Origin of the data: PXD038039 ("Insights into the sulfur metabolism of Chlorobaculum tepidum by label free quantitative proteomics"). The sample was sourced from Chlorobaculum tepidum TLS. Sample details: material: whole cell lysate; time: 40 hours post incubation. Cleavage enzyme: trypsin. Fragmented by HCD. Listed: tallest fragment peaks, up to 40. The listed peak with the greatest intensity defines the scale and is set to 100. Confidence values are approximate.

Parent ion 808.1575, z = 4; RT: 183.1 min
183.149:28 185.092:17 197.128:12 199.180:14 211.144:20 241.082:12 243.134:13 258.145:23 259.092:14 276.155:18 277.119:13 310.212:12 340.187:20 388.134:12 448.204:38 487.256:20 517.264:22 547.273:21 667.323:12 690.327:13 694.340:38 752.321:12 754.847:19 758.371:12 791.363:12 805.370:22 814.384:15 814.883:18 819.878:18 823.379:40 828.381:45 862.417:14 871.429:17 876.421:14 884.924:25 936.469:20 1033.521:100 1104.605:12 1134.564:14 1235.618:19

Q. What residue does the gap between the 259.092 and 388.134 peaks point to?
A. A gap of 129.042 fits glutamate (E), residue mass 129.043.

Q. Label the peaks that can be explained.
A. y2 (276.155); y4 (448.204); y5 (547.273); y6 (694.340); y7 (823.379); y8 (936.469); y9 (1033.521); y9 2+ (517.264); y10 (1134.564); y11 (1235.618); b2 (259.092); b3 (388.134); b6 (752.321); b12 2+ (690.327); b13 2+ (754.847); b14 2+ (828.381); b15 2+ (884.924); y2-H2O (258.145); y7-H2O (805.370); b2-H2O (241.082); internal-PL-CO (183.149); internal-PL (211.144); internal-EI (243.134); internal-EF (277.119); internal-PLE (340.187); internal-PLEF (487.256)

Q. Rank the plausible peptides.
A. EEEIHNAKEEGIEFLLLTTPLEFVGDEK - 99%

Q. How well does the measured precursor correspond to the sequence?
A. With a calculated m/z of 808.1592, the error comes to -2.1 ppm.

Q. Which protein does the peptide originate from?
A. Glutamate synthase, small subunit (gltD-1, Q8KF59), residues 324 to 351.

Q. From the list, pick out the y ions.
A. y2, y4, y5, y6, y7, y8, y9, y10 and y11.